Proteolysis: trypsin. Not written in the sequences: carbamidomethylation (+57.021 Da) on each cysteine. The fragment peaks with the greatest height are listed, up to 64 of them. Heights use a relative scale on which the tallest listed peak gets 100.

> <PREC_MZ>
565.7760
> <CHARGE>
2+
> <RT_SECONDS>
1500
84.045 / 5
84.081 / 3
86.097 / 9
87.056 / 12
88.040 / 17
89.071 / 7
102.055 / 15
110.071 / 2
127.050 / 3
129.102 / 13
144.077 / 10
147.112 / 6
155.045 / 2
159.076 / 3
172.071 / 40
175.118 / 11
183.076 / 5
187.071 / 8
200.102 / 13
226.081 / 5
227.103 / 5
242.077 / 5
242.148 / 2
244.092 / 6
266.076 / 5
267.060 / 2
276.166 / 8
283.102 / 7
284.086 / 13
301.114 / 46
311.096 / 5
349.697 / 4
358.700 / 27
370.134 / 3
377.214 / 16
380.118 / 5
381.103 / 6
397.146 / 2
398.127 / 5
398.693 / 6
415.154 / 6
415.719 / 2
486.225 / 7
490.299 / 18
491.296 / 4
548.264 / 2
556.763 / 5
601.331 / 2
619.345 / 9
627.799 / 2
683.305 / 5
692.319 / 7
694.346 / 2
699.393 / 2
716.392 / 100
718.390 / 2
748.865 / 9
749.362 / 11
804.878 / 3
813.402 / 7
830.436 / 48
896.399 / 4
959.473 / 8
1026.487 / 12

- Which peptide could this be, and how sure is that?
  1. NGENPELTTR (very strong, 99%)

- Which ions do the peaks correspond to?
  84.045 -> E-H2O immonium, 86.097 -> L/I immonium, 87.056 -> a1, 102.055 -> E immonium, 144.077 -> a2, 155.045 -> b2-NH3, 159.076 -> internal GE-CO, 172.071 -> b2, 175.118 -> y1, 187.071 -> internal GE, 226.081 -> internal EN-H2O, 227.103 -> internal PE, 244.092 -> internal EN, 276.166 -> y2, 283.102 -> b3-H2O, 284.086 -> b3-NH3, 301.114 -> b3, 349.697 -> y6-H2O²⁺, 358.700 -> y6²⁺, 377.214 -> y3, 397.146 -> b4-H2O, 398.127 -> b4-NH3, 415.154 -> b4, 415.719 -> y7²⁺, 490.299 -> y4, 556.763 -> precursor-H2O²⁺, 601.331 -> y5-H2O, 619.345 -> y5, 716.392 -> y6, 813.402 -> y7-NH3, 830.436 -> y7, 959.473 -> y8

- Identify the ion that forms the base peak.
  Ion: y6. m/z: 716.392. Corresponds to the last 6 residues (PELTTR), charge 1+.

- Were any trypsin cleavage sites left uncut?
  Zero.

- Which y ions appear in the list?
  y1, y2, y3, y4, y5, y6, y7 and y8.

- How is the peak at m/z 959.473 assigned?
  Identity of m/z 959.473: y8 - the last 8 residues (ENPELTTR), charge 1+.